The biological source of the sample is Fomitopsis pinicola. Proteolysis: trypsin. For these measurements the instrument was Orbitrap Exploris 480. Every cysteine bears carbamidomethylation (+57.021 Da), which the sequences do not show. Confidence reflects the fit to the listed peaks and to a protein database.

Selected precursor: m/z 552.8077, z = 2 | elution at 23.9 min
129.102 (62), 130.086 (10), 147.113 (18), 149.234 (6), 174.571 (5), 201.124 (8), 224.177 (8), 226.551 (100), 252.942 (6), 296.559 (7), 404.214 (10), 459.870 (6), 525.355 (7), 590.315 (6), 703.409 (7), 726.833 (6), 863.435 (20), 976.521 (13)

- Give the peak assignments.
  147.11 = y1 +K | 404.21 = y4 +GAE | 590.32 = y6 +SV | 703.41 = y7 +L | 863.44 = y8 +C | 976.52 = y9 +L | 129.10 = y1-H2O | 130.09 = y1-NH3 | 224.18 = b2-H2O

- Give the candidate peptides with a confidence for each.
  - KLCLSVGAEK | 0.99

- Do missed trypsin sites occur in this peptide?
  The sequence shows 1: after K1.

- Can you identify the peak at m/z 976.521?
  The peak at m/z 976.521 is the ion y9, which here means the last 9 residues (LCLSVGAEK), charge 1+.

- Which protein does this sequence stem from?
  alcohol dehydrogenase (FOMPIDRAFT_1032108, S8FFE8, Fomitopsis schrenkii), residues 220 to 229.